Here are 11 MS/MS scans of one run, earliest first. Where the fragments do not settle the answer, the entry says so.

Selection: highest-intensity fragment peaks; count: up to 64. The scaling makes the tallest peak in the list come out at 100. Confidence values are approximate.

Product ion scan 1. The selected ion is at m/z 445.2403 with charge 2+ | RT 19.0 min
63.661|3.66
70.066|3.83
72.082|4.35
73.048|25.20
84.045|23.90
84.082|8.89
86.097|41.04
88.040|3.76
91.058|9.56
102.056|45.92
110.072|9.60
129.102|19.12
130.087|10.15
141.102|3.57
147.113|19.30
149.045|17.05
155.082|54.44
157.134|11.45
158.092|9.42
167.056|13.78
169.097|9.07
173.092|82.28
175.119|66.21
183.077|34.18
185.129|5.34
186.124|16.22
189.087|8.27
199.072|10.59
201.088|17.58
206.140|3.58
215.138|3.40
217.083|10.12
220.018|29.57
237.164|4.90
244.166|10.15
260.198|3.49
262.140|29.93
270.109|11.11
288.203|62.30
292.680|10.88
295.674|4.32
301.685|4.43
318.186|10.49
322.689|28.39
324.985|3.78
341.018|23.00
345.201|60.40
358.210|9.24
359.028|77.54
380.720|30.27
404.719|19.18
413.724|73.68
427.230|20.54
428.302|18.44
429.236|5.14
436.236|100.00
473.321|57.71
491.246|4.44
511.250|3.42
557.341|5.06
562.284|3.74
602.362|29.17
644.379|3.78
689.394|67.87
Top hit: EASEK(+57.02)LR 75%; or something else 25%
Observed mass: 888.466 Da
Assignments: [(84.045, "Imm-E-H2O"), (86.097, "Imm-L/I"), (102.056, "a1"), (158.092, "y1-NH3"), (173.092, "a2"), (175.119, "y1"), (183.077, "b2-H2O"), (189.087, "SE-CO internal"), (199.072, "SE-H2O internal"), (201.088, "b2"), (217.083, "SE internal"), (270.109, "b3-H2O"), (288.203, "y2"), (292.680, "y4-H2O(2+)"), (301.685, "y4(2+)"), (345.201, "y5(2+)"), (380.720, "y6(2+)"), (436.236, "p-H2O(2+)"), (473.321, "y3"), (602.362, "y4"), (689.394, "y5")]

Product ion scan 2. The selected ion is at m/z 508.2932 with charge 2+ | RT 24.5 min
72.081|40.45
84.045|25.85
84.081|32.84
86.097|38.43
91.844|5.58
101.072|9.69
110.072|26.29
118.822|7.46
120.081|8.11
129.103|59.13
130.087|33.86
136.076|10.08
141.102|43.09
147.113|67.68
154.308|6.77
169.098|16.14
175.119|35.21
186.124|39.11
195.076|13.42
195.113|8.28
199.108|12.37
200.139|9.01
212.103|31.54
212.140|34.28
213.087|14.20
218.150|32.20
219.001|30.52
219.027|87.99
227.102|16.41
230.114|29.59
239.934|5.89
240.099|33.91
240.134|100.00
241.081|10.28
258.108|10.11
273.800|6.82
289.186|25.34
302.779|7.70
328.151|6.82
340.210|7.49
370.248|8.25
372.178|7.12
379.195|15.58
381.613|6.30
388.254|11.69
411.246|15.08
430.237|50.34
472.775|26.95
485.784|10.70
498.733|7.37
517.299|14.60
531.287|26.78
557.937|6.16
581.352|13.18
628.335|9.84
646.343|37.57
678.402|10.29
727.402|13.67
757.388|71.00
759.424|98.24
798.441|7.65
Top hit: AK(+57.02)LEEVAAK 75%; or something else 25%
Observed mass: 1014.572 Da
Assignments: [(72.081, "Imm-V"), (84.045, "Imm-E-H2O"), (84.081, "Imm-K-NH3"), (86.097, "Imm-L/I"), (129.103, "y1-H2O"), (130.087, "y1-NH3"), (147.113, "y1"), (200.139, "y2-H2O"), (218.150, "y2"), (240.134, "b2-NH3"), (289.186, "y3"), (370.248, "b3"), (372.178, "LEE internal"), (388.254, "y4"), (472.775, "y8(2+)"), (517.299, "y5"), (628.335, "b5"), (646.343, "y6"), (727.402, "b6"), (759.424, "y7"), (798.441, "b7")]

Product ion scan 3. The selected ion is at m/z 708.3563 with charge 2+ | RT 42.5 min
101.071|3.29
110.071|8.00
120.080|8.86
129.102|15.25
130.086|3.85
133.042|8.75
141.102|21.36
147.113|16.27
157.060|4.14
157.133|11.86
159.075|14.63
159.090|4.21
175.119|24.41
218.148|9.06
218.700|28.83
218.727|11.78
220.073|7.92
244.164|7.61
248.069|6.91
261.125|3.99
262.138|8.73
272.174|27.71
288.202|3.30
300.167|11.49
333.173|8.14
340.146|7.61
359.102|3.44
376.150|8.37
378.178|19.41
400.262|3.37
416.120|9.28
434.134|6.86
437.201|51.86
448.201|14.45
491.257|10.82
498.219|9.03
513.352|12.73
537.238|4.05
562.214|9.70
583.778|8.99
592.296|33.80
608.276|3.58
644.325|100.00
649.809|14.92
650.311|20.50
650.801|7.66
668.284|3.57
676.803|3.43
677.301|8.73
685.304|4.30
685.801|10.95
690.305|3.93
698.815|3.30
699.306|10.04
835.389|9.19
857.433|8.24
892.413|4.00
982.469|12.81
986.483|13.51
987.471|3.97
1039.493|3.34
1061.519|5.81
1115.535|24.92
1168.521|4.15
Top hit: LWEENDDLKPR at M+1 99%
Explained intensity: 17%
Cleavages seen: 7 of 10
From protein: Lamin-C (LamC, Q03427)
Species: Drosophila melanogaster
Observed mass: 1414.698 Da (M+1 peak)
Assignments: [(159.090, "Imm-W"), (175.119, "y1"), (272.174, "y2"), (300.167, "b2"), (400.262, "y3"), (513.352, "y4"), (857.433, "y7"), (986.483, "y8"), (1115.535, "y9")]

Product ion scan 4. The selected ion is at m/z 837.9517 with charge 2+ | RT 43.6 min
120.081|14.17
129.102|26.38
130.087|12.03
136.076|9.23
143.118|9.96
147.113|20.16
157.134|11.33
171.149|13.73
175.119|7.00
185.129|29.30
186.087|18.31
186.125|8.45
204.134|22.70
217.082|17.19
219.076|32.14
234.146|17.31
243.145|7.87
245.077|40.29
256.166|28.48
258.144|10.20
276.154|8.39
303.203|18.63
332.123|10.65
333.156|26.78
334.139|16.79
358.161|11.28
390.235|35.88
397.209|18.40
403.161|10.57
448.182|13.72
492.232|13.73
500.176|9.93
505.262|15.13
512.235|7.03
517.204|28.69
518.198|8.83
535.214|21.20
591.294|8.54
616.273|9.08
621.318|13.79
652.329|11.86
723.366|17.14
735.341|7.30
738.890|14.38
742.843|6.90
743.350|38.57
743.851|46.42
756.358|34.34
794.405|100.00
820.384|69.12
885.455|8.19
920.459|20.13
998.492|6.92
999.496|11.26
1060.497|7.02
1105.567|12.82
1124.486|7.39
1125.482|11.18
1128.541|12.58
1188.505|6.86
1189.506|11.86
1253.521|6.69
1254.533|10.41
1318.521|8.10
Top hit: VVGNSLK(+57.02)SLEVSEEK 40%; or something else 60%
Observed mass: 1673.889 Da
Assignments: [(129.102, "y1-H2O"), (130.087, "y1-NH3"), (147.113, "y1"), (171.149, "a2"), (256.166, "b3"), (258.144, "y2-H2O"), (276.154, "y2"), (492.232, "y4"), (591.294, "y5"), (738.890, "y13(2+)"), (920.459, "y8"), (1105.567, "y9")]

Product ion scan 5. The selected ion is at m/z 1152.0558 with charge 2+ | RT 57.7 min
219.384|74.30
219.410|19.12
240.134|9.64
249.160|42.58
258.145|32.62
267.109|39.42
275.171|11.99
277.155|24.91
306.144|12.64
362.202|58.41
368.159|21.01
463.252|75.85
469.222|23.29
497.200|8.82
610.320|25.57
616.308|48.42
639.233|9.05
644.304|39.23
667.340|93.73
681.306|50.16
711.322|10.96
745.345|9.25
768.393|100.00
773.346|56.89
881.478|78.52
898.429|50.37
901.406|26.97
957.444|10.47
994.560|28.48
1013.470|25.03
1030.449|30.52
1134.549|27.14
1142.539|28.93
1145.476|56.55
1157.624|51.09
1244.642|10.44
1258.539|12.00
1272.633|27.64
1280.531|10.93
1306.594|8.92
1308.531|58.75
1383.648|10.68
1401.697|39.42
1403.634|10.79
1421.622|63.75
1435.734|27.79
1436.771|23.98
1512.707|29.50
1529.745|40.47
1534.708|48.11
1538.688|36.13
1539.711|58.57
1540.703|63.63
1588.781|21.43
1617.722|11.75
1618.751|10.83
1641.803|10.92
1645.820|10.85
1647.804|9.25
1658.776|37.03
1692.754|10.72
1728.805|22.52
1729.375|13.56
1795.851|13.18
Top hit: YITEHEQEDYLLTGFTSQK at M+1 99%
Explained intensity: 71%
Cleavages seen: 15 of 18
From protein: Guanine nucleotide-binding protein subunit gamma-1 (Ggamma1, P38040)
Species: Drosophila melanogaster
Observed mass: 2302.097 Da (M+1 peak)
Assignments: [(249.160, "a2"), (258.145, "y2-NH3"), (267.109, "EH internal"), (275.171, "y2"), (277.155, "b2"), (306.144, "TGF internal"), (362.202, "y3"), (368.159, "TEH internal"), (463.252, "y4"), (497.200, "TEHE internal"), (610.320, "y5"), (616.308, "a5"), (644.304, "b5"), (667.340, "y6"), (711.322, "b11(2+)"), (768.393, "y7"), (773.346, "b6"), (881.478, "y8"), (898.429, "y15(2+)"), (901.406, "b7"), (994.560, "y9"), (1013.470, "y17(2+)"), (1030.449, "b8"), (1142.539, "p-H2O(2+)"), (1145.476, "b9"), (1157.624, "y10"), (1272.633, "y11"), (1308.531, "b10"), (1401.697, "y12"), (1421.622, "b11"), (1512.707, "y13-NH3"), (1529.745, "y13"), (1534.708, "b12"), (1617.722, "b13-H2O"), (1618.751, "b13-NH3"), (1658.776, "y14"), (1692.754, "b14"), (1795.851, "y15")]

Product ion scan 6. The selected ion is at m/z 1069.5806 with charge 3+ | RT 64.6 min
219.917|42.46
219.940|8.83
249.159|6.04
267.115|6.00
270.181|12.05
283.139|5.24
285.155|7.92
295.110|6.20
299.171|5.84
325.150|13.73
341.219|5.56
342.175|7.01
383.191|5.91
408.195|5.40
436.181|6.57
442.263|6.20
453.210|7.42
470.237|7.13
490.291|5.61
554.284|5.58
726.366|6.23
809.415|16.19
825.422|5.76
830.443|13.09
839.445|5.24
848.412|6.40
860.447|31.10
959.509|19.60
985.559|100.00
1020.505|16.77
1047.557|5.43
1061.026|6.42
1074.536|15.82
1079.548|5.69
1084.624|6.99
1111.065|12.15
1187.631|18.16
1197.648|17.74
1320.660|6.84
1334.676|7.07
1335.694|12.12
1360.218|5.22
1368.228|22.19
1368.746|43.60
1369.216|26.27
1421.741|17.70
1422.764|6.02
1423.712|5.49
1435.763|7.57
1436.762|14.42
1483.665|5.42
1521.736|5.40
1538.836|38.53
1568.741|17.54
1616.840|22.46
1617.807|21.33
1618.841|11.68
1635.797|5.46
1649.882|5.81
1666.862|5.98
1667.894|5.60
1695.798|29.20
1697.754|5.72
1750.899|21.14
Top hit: GNLGQPTSVSHPHLIQPDELVPGVELTEIK at M+2 80%; or GNLGQPTSVSHPHLIQ(+0.98)PDELVPGVELTEIK at M+1 5%
The extra dalton could be deamidation or an isotope peak.
From protein: GH19483p (Dmel\CG9581, Q9W5W7)
Species: Drosophila melanogaster
Observed mass: 3205.720 Da (M+2 peak)
Assignments (best match): [(283.139, "GQP internal"), (285.155, "b3"), (299.171, "LGQ internal"), (325.150, "b4-NH3"), (342.175, "b4"), (383.191, "PGVE internal"), (453.210, "b5-NH3"), (470.237, "b5"), (490.291, "y4"), (554.284, "PDELV internal"), (825.422, "b16-NH3(2+)"), (985.559, "y9"), (1061.026, "b20(2+)"), (1084.624, "y10"), (1187.631, "b23(2+)"), (1368.228, "y25(2+)"), (1538.836, "b15"), (1649.882, "y15-NH3"), (1666.862, "b16")]

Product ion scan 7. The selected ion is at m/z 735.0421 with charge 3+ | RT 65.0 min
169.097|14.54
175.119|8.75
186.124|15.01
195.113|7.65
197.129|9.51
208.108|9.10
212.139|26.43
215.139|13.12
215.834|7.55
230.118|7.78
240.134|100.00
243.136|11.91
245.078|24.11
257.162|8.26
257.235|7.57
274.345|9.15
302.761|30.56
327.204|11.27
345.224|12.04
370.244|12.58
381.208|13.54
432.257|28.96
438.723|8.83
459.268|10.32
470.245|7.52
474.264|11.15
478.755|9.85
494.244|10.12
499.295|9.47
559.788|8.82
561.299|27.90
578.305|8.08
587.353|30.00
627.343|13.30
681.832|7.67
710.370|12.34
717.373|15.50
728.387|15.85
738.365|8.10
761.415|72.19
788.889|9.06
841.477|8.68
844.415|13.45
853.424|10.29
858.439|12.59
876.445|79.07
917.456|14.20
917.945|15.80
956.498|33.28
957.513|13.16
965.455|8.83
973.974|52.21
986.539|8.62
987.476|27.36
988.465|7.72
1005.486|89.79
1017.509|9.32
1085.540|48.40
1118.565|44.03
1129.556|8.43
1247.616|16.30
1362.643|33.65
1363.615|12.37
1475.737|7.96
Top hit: AK(+57.02)LEQTLDELEDSLEREK 65%; or (+57.02)-AKLEQTLDELEDSLEREK 5%; or something else 30%
The peaks do not settle the modification site.
Observed mass: 2202.104 Da
Assignments (best match): [(197.129, "TL-H2O internal"), (215.139, "TL internal"), (240.134, "b2-NH3"), (243.136, "LE internal"), (245.078, "DE internal"), (257.162, "b2"), (370.244, "b3"), (381.208, "y6(2+)"), (432.257, "y3"), (438.723, "y7(2+)"), (470.245, "b8-NH3(2+)"), (478.755, "b8(2+)"), (494.244, "y8-H2O(2+)"), (499.295, "b4"), (559.788, "y9(2+)"), (561.299, "y4"), (627.343, "b5"), (681.832, "y11(2+)"), (710.370, "b6-H2O"), (728.387, "b6"), (738.365, "y12(2+)"), (761.415, "y6"), (788.889, "y13(2+)"), (841.477, "b7"), (844.415, "y14-NH3(2+)"), (858.439, "y7-H2O"), (876.445, "y7"), (917.456, "y15(2+)"), (956.498, "b8"), (965.455, "y16-NH3(2+)"), (973.974, "y16(2+)"), (987.476, "y8-H2O"), (988.465, "y8-NH3"), (1005.486, "y8"), (1085.540, "b9"), (1118.565, "y9"), (1247.616, "y10"), (1362.643, "y11"), (1475.737, "y12")]

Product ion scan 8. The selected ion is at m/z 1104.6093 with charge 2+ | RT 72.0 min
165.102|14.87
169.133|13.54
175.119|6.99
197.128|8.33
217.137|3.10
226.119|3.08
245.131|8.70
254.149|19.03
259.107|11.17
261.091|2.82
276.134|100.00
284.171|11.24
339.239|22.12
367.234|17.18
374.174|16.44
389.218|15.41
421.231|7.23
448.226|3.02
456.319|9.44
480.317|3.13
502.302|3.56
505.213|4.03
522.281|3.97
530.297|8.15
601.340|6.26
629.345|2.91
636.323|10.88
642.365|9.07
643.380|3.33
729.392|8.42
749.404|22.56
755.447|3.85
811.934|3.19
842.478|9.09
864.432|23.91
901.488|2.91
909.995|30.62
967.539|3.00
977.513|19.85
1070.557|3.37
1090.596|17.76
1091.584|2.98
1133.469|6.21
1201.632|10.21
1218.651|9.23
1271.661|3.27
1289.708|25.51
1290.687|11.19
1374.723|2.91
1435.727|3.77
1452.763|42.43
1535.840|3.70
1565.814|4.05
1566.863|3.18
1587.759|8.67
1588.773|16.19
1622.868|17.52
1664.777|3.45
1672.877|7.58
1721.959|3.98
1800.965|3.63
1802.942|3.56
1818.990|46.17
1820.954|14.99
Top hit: FQIPVGIYAQLIDLNTHHK at M+1 99%
Explained intensity: 69%
Cleavages seen: 16 of 18
From protein: Leucine-rich PPR motif-containing protein, mitochondrial (bsf, Q9VJ86)
Species: Drosophila melanogaster
Observed mass: 2207.204 Da (M+1 peak)
Assignments: [(169.133, "PV-CO internal"), (197.128, "PV internal"), (254.149, "PVG internal"), (259.107, "b2-NH3"), (276.134, "b2"), (284.171, "y2"), (367.234, "IPVG internal"), (389.218, "b3"), (421.231, "y3"), (522.281, "y4"), (530.297, "PVGIY internal"), (636.323, "y5"), (642.365, "b6"), (749.404, "y6"), (755.447, "b7"), (811.934, "y14(2+)"), (864.432, "y7"), (901.488, "b8-NH3"), (909.995, "y16(2+)"), (977.513, "y8"), (1090.596, "y9"), (1201.632, "y10-NH3"), (1218.651, "y10"), (1289.708, "y11"), (1435.727, "y12-NH3"), (1452.763, "y12"), (1622.868, "y14"), (1721.959, "y15"), (1800.965, "y16-H2O"), (1818.990, "y16")]

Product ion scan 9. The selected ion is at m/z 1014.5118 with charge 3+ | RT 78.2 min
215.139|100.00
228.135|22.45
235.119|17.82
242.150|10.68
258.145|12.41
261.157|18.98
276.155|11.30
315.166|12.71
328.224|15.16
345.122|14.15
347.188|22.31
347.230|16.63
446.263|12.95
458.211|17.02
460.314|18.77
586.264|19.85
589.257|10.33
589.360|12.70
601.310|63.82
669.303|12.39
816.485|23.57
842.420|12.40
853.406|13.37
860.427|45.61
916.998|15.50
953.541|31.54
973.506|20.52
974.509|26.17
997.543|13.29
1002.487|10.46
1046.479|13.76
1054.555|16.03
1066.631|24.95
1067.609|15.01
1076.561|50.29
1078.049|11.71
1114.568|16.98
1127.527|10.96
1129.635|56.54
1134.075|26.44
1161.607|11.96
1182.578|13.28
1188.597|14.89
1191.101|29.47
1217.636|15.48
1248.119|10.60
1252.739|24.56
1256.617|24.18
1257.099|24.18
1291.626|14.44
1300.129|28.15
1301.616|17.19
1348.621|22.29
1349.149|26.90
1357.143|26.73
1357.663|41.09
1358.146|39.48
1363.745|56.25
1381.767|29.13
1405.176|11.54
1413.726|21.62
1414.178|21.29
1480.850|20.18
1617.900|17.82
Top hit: TIINSMNDGFDSQHVESVLHNLELSLK at M+1 90%; or TIIN(+0.98)SMNDGFDSQHVESVLHNLELSLK 5%
The extra dalton could be deamidation or an isotope peak.
Explained intensity: 50%
Cleavages seen: 19 of 26
From protein: Presequence protease, mitochondrial (CG3107, Q9V9E3)
Species: Drosophila melanogaster
Observed mass: 3040.514 Da (M+1 peak)
Assignments (best match): [(215.139, "b2"), (228.135, "IN internal"), (315.166, "INS internal"), (328.224, "b3"), (347.230, "y3"), (460.314, "y4"), (589.360, "y5"), (816.485, "y7"), (916.998, "y16(2+)"), (953.541, "y8"), (974.509, "y17(2+)"), (1066.631, "y9"), (1076.561, "y19(2+)"), (1134.075, "y20(2+)"), (1182.578, "y21-NH3(2+)"), (1191.101, "y21(2+)"), (1248.119, "y22-NH3(2+)"), (1252.739, "y11"), (1256.617, "y22(2+)"), (1291.626, "y23-NH3(2+)"), (1300.129, "y23(2+)"), (1348.621, "y24-NH3(2+)"), (1357.143, "y24(2+)"), (1363.745, "y12-H2O"), (1381.767, "y12"), (1405.176, "y25-NH3(2+)"), (1480.850, "y13"), (1617.900, "y14")]

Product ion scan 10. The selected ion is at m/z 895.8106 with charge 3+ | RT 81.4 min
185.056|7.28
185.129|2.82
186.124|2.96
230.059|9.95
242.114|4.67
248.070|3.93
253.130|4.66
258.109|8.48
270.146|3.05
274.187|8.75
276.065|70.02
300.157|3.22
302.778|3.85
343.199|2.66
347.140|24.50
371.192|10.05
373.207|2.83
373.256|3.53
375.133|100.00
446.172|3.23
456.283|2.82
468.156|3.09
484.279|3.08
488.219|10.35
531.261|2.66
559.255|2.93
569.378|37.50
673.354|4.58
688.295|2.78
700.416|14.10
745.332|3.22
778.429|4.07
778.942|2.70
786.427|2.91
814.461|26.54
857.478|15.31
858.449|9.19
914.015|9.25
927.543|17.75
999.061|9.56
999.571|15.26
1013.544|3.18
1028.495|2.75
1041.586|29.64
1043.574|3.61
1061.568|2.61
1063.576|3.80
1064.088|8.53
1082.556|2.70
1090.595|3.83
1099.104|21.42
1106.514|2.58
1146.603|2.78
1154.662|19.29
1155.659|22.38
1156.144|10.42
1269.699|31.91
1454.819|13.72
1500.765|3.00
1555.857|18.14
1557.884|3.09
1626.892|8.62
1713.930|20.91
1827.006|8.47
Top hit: C(+57.02)DVIAEGIISATK(+58.01)DLNLNMPVVVR 35%; or something else 65%
Observed mass: 2684.410 Da
Assignments: [(185.129, "IA internal"), (248.070, "a2"), (258.109, "AEG internal"), (274.187, "y2"), (276.065, "b2"), (300.157, "EGI internal"), (347.140, "a3"), (371.192, "IAEG internal"), (373.207, "ISAT internal"), (373.256, "y3"), (375.133, "b3"), (488.219, "b4"), (531.261, "a5"), (559.255, "b5"), (569.378, "y5"), (688.295, "b6"), (700.416, "y6"), (814.461, "y7"), (927.543, "y8"), (1041.586, "y9"), (1064.088, "y19(2+)"), (1090.595, "y20-H2O(2+)"), (1154.662, "y10"), (1155.659, "y10 iso1"), (1156.144, "y21(2+)"), (1269.699, "y11")]

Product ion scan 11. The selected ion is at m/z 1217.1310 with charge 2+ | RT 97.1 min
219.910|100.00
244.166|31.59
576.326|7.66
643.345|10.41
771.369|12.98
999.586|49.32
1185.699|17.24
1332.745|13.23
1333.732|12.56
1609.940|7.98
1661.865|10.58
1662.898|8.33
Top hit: LNWEEVEEAFSVPLTSLMLPK at M+1 90%
Explained intensity: 52%
Cleavages seen: 5 of 20
From protein: LP09908p (Dmel\CG11095, Q9VY79)
Species: Drosophila melanogaster
Observed mass: 2432.247 Da (M+1 peak)
Assignments: [(244.166, "y2"), (643.345, "PLTSLM internal"), (771.369, "b6"), (999.586, "y9"), (1185.699, "y11"), (1332.745, "y12"), (1661.865, "y15")]

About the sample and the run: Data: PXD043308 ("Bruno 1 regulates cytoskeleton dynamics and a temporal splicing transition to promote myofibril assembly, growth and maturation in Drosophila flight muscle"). The sample originates from Drosophila melanogaster. Experimental condition: material: flight muscle. The proteins had been digested by trypsin. MS2 spectra: HCD, acquired on Q Exactive HF.